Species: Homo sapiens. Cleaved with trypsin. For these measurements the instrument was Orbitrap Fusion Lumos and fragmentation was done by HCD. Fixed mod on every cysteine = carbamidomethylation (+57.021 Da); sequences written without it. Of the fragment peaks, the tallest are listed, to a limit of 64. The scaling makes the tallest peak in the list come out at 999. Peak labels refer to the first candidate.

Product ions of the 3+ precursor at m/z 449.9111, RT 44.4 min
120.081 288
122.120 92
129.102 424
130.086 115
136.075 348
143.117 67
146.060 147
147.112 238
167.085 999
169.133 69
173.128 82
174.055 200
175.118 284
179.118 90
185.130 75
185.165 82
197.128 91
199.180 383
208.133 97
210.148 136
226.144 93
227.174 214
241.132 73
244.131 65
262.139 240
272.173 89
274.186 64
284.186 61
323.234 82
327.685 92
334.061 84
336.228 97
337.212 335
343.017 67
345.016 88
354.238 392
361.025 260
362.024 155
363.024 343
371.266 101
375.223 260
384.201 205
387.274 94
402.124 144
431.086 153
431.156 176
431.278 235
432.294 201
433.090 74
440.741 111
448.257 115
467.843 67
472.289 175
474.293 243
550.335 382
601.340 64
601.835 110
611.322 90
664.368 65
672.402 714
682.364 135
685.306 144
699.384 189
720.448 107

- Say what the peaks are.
  Imm-F (120.08), Imm-Y (136.08), y1 (175.12), b4²⁺ (241.13), y2 (274.19), b3 (384.20), y3 (387.27), y4 (550.34), b6 (685.31), y6 (720.45)

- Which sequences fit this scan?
  #1 HFVPM[Oxidation]GLYIVR	99%

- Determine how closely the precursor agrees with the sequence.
  The theoretical m/z is 449.9129, which gives an error of -4.0 ppm.

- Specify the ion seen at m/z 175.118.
  The peak at m/z 175.118 is assigned to y1, which represents the last residue (R), charge 1+.

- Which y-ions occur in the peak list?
  y1, y2, y3, y4 and y6.